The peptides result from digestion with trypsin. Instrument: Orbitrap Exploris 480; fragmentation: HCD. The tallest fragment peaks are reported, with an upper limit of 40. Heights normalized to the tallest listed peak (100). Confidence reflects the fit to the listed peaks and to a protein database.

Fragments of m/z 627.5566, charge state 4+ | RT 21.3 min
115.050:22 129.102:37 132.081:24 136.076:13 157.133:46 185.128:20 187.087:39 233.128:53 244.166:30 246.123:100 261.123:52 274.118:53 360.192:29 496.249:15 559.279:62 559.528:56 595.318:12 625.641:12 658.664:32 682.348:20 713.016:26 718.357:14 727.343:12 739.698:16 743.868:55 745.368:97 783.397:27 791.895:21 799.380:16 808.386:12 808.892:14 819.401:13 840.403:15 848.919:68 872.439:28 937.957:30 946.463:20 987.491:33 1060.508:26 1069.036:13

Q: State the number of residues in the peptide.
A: Its length is 20 residues.

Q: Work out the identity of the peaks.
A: {"y4": 595.318, "y5 +S": 682.348, "y6 +T": 783.397, "y7 +Y": 946.463, "y8 +N": 1060.508, "y12(2+)": 743.868, "y12(3+)": 496.249, "y13(2+) +E": 808.386, "y14(2+) +K": 872.439, "y15(2+) +M": 937.957, "y15(3+)": 625.641, "y16(2+) +V": 987.491, "y16(3+)": 658.664, "y17(3+) +Y": 713.016, "y18(3+) +P": 745.368, "y18(4+)": 559.279, "b2 +SW": 274.118, "y13-H2O(2+)": 799.380, "a2": 246.123, "PY-CO internal": 233.128, "PY internal": 261.123, "PYV internal": 360.192, "Y immonium": 136.076, "y18(4+) isotope": 559.528, "y13(2+) isotope": 808.892}

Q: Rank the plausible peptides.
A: SWPYVMKEPSNKNYTSYKER 0.99